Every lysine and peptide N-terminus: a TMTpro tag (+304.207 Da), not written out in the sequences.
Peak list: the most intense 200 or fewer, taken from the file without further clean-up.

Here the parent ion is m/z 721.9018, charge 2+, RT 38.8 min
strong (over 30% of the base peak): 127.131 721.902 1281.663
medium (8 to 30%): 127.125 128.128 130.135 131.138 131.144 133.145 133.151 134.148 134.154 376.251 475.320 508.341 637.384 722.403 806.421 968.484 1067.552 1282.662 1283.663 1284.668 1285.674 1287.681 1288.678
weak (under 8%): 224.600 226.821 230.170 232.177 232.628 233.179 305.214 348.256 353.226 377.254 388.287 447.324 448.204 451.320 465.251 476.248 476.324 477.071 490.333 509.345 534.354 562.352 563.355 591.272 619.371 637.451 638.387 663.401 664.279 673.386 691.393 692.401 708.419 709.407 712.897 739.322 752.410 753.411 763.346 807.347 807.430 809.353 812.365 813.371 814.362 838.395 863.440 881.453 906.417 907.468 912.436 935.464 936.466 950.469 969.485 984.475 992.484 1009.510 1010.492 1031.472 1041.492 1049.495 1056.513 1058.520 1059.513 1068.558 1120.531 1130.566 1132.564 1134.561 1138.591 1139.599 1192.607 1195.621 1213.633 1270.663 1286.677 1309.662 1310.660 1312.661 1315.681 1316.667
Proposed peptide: AVSEDEGK (99%)
PTMs: only the fixed ones | Formula: C49[13C]14H105N11[15N]4O22 | Cleavages seen: 7 of 7 | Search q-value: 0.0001 | Order not shown by the fragments: none
Annotation: 127.125 (reporter ion), 127.131 (reporter ion), 128.128 (reporter ion), 130.135 (reporter ion), 131.138 (reporter ion), 131.144 (reporter ion), 133.145 (reporter ion), 133.151 (reporter ion), 134.148 (reporter ion), 134.154 (reporter ion), 305.214 (whole tag), 348.256 (a1), 376.251 (b1), 377.254 (b1 isotope), 447.324 (a2), 451.320 (y1), 475.320 (b2), 476.324 (b2 isotope), 490.333 (y2-H2O), 508.341 (y2), 509.345 (y2 isotope), 534.354 (a3), 562.352 (b3), 563.355 (b3 isotope), 619.371 (y3-H2O), 637.384 (y3), 638.387 (y3 isotope), 663.401 (a4), 673.386 (b4-H2O), 691.393 (b4), 692.401 (b4 isotope), 712.897 (precursor-H2O^2+), 721.902 (precursor^2+), 722.403 (precursor^2+ isotope), 752.410 (y4), 753.411 (y4 isotope), 806.421 (b5), 807.430 (b5 isotope), 863.440 (y5-H2O), 881.453 (y5), 907.468 (a6), 935.464 (b6), 936.466 (b6 isotope), 950.469 (y6-H2O), 968.484 (y6), 969.485 (y6 isotope), 992.484 (b7), 1067.552 (y7), 1068.558 (y7 isotope)

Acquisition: The biological material was derived from Bdellovibrio bacteriovorus HD100. Experimental condition: strain: HD100 and K-12 MG1655; material: cell pellet; genotype: wild type; medium: Ca/HEPES buffer. The digest was prepared with trypsin. Tandem mass spectra were obtained on Orbitrap Fusion Lumos.